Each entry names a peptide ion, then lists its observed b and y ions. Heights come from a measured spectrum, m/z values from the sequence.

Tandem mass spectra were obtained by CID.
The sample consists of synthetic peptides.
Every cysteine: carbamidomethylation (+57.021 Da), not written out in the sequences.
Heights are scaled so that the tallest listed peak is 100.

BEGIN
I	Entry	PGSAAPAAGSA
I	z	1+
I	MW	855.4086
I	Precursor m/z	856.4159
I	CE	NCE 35
#mz,rel_int,ion
313.151,1,b4
384.188,13,b5
473.235,100,y6
481.241,5,b6
544.273,16,y7
552.278,11,b7
615.310,2,y8
623.315,26,b8
680.336,15,b9
759.363,3,y10
767.368,41,b10
END

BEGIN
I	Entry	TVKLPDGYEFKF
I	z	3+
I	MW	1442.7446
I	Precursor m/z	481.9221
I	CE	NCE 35
#mz,rel_int,ion
166.086,8,y1
201.123,21,b2
221.128,3,y3²⁺
270.181,1,b5²⁺
285.650,6,y4²⁺
294.181,4,y2
327.695,9,b6²⁺
329.218,3,b3
356.205,5,b7²⁺
367.181,13,y5²⁺
395.692,8,y6²⁺
437.737,35,b8²⁺
441.250,49,y3
442.302,27,b4
453.206,4,y7²⁺
501.732,13,y8²⁺
502.258,6,b9²⁺
539.355,1,b5
558.274,6,y9²⁺
570.292,79,y4
575.793,29,b10²⁺
622.322,100,y10²⁺
639.840,23,b11²⁺
654.382,9,b6
671.856,13,y11²⁺
711.404,8,b7
733.356,5,y5
790.377,5,y6
874.467,3,b8
1002.457,1,y8
1003.509,1,b9
1150.578,3,b10
END

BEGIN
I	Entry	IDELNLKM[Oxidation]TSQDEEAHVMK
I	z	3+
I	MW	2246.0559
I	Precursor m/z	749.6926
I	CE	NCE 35
#mz,rel_int,ion
229.118,11,b2
278.153,6,y2
357.684,8,y6²⁺
358.161,15,b3
377.222,8,y3
413.737,6,b7²⁺
422.205,10,y7²⁺
471.245,15,b4
479.719,5,y8²⁺
487.255,11,b8²⁺
514.281,16,y4
537.779,9,b9²⁺
543.748,11,y9²⁺
581.295,6,b10²⁺
585.288,32,b5
587.264,11,y10²⁺
637.788,6,y11²⁺
645.324,14,b11²⁺
698.372,16,b6
702.837,24,b12²⁺
711.305,30,y12²⁺
714.360,39,y6
767.359,8,b13²⁺
775.353,29,y13²⁺
826.467,8,b7
831.880,33,b14²⁺
843.403,20,y7
867.399,4,b15²⁺
888.916,100,y15²⁺
935.928,15,b16²⁺
945.458,52,y16²⁺
958.430,25,y8
973.502,6,b8
985.462,22,b17²⁺
1009.980,28,y17²⁺
1050.982,41,b18²⁺
1067.493,51,y18²⁺
1074.550,6,b9
1086.488,11,y9
1161.582,5,b10
1173.521,6,y10
1274.568,3,y11
1289.641,3,b11
1404.667,3,b12
1421.604,1,y12
END

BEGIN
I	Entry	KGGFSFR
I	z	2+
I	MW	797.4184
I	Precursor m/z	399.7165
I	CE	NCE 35
#mz,rel_int,ion
175.119,3,y1
186.124,1,b2
322.187,1,y2
390.214,12,b4
409.219,5,y3
556.288,4,y4
613.309,16,y5
624.314,3,b6
670.331,100,y6
END

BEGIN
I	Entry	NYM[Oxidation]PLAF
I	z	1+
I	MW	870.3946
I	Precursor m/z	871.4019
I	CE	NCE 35
#mz,rel_int,ion
278.114,3,b2
425.149,16,b3
447.260,49,y4
594.296,11,y5
635.286,18,b5
706.323,100,b6
757.359,2,y6
END

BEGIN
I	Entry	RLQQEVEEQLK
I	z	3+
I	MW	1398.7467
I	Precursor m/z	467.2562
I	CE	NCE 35
#mz,rel_int,ion
147.113,3,y1
199.629,1,b3²⁺
259.153,2,y4²⁺
260.197,3,y2
263.658,6,b4²⁺
270.192,7,b2
323.674,6,y5²⁺
328.180,51,b5²⁺
373.208,22,y6²⁺
377.714,54,b6²⁺
388.255,4,y3
398.251,20,b3
437.729,4,y7²⁺
442.235,49,b7²⁺
501.759,5,y8²⁺
506.757,4,b8²⁺
517.298,19,y4
526.310,13,b4
565.788,1,y9²⁺
570.786,7,b9²⁺
627.328,32,b10²⁺
646.341,100,y5
655.352,48,b5
745.409,28,y6
754.421,6,b6
874.452,3,y7
END

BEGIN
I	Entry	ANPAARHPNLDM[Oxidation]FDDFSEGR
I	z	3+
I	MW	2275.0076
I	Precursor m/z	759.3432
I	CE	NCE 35
#mz,rel_int,ion
232.140,4,y2
283.140,4,b3
354.177,7,b4
425.214,4,b5
448.215,7,y4
465.239,11,b9²⁺
486.707,25,y8²⁺
521.781,7,b10²⁺
560.224,18,y9²⁺
579.294,29,b11²⁺
581.315,18,b6
595.283,29,y5
617.738,36,y10²⁺
652.812,18,b12²⁺
674.280,7,y11²⁺
710.310,32,y6
718.374,61,b7
726.346,14,b13²⁺
731.301,11,y12²⁺
779.828,68,y13²⁺
783.860,18,b14²⁺
825.337,18,y7
841.373,36,b15²⁺
848.357,11,y14²⁺
926.408,14,y15²⁺
929.470,4,b9
958.423,7,b17²⁺
961.926,32,y16²⁺
972.406,18,y8
997.445,18,y17²⁺
1022.945,7,b18²⁺
1042.554,7,b10
1045.971,100,y18²⁺
1119.441,21,y9
1234.468,7,y10
END

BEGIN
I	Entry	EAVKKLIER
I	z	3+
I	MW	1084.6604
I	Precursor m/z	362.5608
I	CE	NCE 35
#mz,rel_int,ion
265.668,100,y4²⁺
304.162,50,y2
417.246,100,y3
443.298,100,y7²⁺
478.816,100,y8²⁺
END

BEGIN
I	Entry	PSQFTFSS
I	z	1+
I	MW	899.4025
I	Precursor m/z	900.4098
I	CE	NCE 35
#mz,rel_int,ion
313.151,8,b3
441.198,2,y4
460.219,17,b4
561.267,15,b5
588.266,3,y5
708.335,64,b6
716.325,14,y6
795.367,100,b7
803.357,2,y7
END

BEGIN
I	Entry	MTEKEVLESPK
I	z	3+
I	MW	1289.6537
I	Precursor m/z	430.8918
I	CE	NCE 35
#mz,rel_int,ion
147.113,2,y1
233.095,7,b2
244.166,2,y2
245.620,3,b4²⁺
287.166,9,y5²⁺
310.141,2,b5²⁺
331.198,9,y3
336.700,4,y6²⁺
359.676,6,b6²⁺
362.138,1,b3
401.221,2,y7²⁺
416.218,9,b7²⁺
460.240,24,y4
465.269,6,y8²⁺
480.739,3,b8²⁺
490.233,2,b4
524.255,3,b9²⁺
529.790,47,y9²⁺
572.781,4,b10²⁺
573.324,18,y5
580.314,100,y10²⁺
619.276,5,b5
672.393,3,y6
718.344,9,b6
801.435,2,y7
831.428,1,b7
END

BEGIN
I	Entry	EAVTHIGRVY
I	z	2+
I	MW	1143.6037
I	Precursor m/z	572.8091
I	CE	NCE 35
#mz,rel_int,ion
182.081,5,y1
201.087,11,b2
281.150,3,y2
300.155,4,b3
372.711,51,y6²⁺
401.203,5,b4
423.235,36,y7²⁺
432.738,39,b8²⁺
437.251,8,y3
472.769,19,y8²⁺
482.272,54,b9²⁺
494.272,100,y4
508.288,15,y9²⁺
538.262,16,b5
607.356,64,y5
651.346,27,b6
708.367,3,b7
744.415,46,y6
845.463,38,y7
864.469,5,b8
944.531,5,y8
963.537,6,b9
END